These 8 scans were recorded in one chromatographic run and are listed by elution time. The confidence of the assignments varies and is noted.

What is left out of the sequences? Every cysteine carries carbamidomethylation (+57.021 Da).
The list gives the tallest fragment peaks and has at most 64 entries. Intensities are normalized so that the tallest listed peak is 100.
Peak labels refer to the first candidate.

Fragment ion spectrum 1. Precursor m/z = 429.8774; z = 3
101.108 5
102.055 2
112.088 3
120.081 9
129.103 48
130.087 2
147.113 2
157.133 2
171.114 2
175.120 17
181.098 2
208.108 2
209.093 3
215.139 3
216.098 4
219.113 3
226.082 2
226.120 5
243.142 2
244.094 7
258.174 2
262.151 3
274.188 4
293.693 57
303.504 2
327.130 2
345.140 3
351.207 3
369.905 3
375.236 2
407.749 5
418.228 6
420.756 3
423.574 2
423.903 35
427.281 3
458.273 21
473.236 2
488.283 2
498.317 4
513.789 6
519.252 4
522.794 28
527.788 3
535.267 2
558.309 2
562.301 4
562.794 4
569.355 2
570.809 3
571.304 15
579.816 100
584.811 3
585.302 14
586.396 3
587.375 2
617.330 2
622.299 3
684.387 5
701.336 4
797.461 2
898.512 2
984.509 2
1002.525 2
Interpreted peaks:
175.120,y1+
120.081,F immonium
519.252,b5+
112.088,R-NH3 immonium
622.299,y5+
262.151,y2+
535.267,y4+
375.236,y3+
ID: RSTSSFSCLSR (prob. 0.85) or another sequence or form (prob. 0.15)
PTMs: only the fixed ones | Order taken from the database: R1-S5

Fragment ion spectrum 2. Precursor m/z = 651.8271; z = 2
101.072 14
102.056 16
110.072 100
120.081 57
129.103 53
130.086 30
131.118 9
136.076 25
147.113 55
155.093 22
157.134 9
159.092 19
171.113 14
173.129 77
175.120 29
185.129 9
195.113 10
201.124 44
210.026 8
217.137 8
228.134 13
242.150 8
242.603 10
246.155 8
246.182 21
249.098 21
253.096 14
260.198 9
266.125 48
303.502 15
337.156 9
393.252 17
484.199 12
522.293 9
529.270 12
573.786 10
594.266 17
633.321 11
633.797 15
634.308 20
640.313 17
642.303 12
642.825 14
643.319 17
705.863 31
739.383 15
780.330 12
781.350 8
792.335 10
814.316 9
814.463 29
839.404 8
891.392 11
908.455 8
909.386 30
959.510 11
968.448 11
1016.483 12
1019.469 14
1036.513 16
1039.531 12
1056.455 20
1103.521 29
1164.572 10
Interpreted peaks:
110.072,H immonium
120.081,F immonium
147.113,y1+
129.103,y1-H2O+
130.086,y1-NH3+
246.182,y2+
159.092,W immonium
643.319,parent-NH3++
393.252,y3+
102.056,E immonium
642.825,parent-H2O++
522.293,y4+
908.455,y7+
ID: HKEEAWEFVK (prob. 0.75) or another sequence or form (prob. 0.25)

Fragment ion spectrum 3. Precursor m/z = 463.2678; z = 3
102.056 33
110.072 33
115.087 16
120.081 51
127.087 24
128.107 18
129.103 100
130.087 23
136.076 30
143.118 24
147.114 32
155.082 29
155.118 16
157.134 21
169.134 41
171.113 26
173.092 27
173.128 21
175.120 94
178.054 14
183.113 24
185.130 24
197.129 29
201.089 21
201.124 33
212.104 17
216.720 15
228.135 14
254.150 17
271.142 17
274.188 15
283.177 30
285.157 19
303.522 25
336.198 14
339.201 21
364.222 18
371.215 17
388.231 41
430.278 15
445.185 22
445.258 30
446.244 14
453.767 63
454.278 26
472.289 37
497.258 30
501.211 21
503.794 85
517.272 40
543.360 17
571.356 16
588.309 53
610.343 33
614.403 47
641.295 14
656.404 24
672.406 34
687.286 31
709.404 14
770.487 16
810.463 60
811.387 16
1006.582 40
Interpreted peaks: -
ID: unknown

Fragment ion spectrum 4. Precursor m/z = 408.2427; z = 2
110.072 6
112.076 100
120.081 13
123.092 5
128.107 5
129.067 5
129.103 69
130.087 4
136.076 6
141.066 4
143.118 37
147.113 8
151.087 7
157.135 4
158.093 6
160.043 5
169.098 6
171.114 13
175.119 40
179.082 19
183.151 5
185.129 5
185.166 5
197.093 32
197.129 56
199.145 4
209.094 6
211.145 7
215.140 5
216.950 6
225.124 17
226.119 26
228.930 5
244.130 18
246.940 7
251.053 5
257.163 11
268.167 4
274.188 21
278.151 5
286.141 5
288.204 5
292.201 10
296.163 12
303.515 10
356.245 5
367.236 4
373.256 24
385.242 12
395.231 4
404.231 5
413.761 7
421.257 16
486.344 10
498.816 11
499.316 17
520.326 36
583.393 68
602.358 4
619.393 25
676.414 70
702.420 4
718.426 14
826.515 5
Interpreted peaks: -
ID: no confident match

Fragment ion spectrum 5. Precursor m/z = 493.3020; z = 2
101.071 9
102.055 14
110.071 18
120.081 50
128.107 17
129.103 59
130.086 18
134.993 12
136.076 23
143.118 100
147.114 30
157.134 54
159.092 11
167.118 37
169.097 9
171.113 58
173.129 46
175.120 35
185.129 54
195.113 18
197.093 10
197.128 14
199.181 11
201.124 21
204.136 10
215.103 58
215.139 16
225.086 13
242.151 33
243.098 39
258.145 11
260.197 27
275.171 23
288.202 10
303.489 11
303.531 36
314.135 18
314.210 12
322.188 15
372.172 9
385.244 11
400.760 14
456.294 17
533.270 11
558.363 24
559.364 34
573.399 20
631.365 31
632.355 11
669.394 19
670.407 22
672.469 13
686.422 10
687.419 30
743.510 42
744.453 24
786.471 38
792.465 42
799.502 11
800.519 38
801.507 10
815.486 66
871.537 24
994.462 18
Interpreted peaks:
143.118,a2+
815.486,y7+
129.103,y1-H2O+
171.113,b2+
242.151,b3+
631.365,y5+
147.114,y1+
260.197,y2+
744.453,y6+
130.086,y1-NH3+
102.055,E immonium
ID: AVALLEEIK (prob. 0.75) or another sequence or form (prob. 0.25)
Likely co-fragmented peptide: LALQGLIAGK (2+, m/z 492.32): b2+ 185.129, y2+ 204.136, y3+ 275.171, y6+ 558.363, y7+ 686.422, y8+ 799.502

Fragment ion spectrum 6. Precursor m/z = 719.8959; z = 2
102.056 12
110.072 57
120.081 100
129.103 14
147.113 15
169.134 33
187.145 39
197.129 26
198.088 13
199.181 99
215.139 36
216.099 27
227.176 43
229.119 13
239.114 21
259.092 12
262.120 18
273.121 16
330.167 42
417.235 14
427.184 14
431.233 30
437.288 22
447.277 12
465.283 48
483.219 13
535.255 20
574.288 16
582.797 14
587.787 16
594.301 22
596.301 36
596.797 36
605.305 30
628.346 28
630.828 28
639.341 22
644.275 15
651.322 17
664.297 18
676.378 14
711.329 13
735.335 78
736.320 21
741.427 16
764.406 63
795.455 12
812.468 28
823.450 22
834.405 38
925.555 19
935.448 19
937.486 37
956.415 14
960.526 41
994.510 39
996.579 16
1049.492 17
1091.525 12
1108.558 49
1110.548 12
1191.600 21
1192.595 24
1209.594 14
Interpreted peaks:
812.468,y8+
628.346,y6+
925.555,y9+
996.579,y10+
741.427,y7+
259.092,b2+
102.056,a1+
ID: EELAALALPADAVR (prob. 0.55) or another sequence or form (prob. 0.45)

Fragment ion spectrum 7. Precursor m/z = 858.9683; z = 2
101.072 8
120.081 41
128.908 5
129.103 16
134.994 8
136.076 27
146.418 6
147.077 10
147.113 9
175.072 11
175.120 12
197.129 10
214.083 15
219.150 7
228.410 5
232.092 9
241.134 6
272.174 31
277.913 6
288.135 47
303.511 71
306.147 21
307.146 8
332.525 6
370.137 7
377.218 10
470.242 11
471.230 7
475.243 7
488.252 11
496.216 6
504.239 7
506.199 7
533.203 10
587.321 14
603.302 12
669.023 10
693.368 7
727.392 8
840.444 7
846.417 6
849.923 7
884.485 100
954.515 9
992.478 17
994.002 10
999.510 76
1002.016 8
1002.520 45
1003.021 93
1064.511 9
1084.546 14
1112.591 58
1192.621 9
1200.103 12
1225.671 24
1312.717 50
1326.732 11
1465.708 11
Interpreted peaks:
884.485,y8+
999.510,y9+
1112.591,y10+
1312.717,y12+
288.135,b3-H2O+
120.081,F immonium
1225.671,y11+
306.147,b3+
587.321,b6-H2O+
603.302,y5+
175.120,y1+
504.239,y4+
ID: GTFVSLIDPALVEEAR (prob. 0.99)
PTMs: none | Order taken from the database: G1-F3, P9-L11, E13-A15

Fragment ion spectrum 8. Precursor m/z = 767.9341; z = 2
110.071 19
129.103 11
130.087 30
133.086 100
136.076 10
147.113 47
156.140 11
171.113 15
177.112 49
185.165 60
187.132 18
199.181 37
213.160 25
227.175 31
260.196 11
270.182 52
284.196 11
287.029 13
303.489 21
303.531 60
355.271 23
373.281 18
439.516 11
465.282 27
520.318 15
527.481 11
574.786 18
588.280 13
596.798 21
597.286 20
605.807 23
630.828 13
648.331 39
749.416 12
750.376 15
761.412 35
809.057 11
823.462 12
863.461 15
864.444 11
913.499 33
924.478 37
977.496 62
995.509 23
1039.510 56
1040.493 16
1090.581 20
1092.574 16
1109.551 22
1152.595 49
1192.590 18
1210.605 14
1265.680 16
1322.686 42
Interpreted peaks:
185.165,a2+
1039.510,y9+
270.182,b3+
1152.595,y10+
1322.686,y12+
648.331,y6+
924.478,y8+
761.412,y7+
213.160,b2+
1265.680,y11+
284.196,int(IGL)
136.076,Y immonium
ID: VIGLLDYLSGDLTR (prob. 0.98)
PTMs: none | Order taken from the database: V1-I2, S9-R14
Likely co-fragmented peptide: IITHPNFNGNTLDNDIM[Oxidation]LIK (3+, m/z 767.07): y1+ 147.113, b2+ 227.175, y2+ 260.196, y3+ 373.281, b4+ 465.282, y4+ 520.318, y8+ 977.496, y9+ 1090.581

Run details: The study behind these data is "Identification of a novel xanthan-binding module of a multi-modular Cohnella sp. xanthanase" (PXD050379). This one is from Cohnella sp. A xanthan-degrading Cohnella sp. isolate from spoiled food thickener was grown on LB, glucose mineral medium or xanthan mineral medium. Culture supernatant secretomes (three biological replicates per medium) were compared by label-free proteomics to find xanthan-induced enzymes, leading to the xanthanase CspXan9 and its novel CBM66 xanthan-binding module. Recorded for this sample: strain: 56 VKM B-36720; genome: JAZDQE000000000; material: culture supernatant (secretome); extract: in-gel tryptic digest. Protease for the digest: trypsin. For these measurements the instrument was Q Exactive HF and fragmentation was done by HCD.